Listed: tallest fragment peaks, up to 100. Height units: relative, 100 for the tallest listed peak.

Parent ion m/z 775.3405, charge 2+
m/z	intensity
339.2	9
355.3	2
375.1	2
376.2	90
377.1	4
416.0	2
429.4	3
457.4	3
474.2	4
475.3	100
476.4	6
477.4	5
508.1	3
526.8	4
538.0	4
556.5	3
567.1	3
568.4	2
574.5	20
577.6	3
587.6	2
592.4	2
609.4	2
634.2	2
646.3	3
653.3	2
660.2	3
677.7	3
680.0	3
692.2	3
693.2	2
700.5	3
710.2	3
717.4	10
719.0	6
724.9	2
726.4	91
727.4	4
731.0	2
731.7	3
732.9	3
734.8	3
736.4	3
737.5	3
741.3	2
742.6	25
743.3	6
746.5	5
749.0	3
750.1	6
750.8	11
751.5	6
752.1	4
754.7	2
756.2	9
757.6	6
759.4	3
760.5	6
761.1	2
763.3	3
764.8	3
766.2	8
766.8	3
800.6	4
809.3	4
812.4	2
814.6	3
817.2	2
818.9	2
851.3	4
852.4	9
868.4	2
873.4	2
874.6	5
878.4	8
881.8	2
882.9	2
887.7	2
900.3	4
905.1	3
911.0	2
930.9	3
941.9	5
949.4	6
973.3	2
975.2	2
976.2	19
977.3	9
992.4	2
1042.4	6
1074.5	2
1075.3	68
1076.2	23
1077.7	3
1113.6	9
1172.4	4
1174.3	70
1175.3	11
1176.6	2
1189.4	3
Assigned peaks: y1 at 376.2, y2 at 475.3, y3 at 574.5, y5 at 760.5, y8 at 1113.6, b5 at 508.1, b8 at 905.1, b9 at 976.2, b10 at 1075.3, b11 at 1174.3, b4-H3PO4 at 339.2, b7-H3PO4 at 692.2, b9-H3PO4 at 878.4, p-H3PO4²⁺ at 726.4, y1 13C at 377.1, y2 13C at 476.4, b10 13C at 1076.2, b11 13C at 1175.3
Sequence: (ac)-AGS(ph)VADS(ph)DAVVK(tmt)
Match probability: 99%
Molecular formula: C56[13C]4H103N14[15N]O28P2
Monoisotopic mass: 1548.6677 Da
Share of listed intensity explained: 63%
Bonds covered: 7 of 11
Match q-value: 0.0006
Source protein: Galectin-related protein (Lgalsl, Q8VED9)
Order taken from the database: A1-V4, D6-S7

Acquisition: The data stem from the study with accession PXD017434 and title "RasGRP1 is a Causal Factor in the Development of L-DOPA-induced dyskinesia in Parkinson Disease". Species of origin: Mus musculus. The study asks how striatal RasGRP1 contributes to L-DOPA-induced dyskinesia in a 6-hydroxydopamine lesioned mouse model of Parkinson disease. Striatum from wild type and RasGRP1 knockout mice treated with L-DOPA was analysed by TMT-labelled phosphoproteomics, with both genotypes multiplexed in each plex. Conditions of this sample: material: striatum; treatment: L-DOPA; extract: phosphopeptide enrichment (Fe-NTA). The sample was digested using trypsin. The instrument was Orbitrap Fusion, and the fragmentation method was CID. Low-resolution MS/MS; allow 0.5 m/z on fragment masses.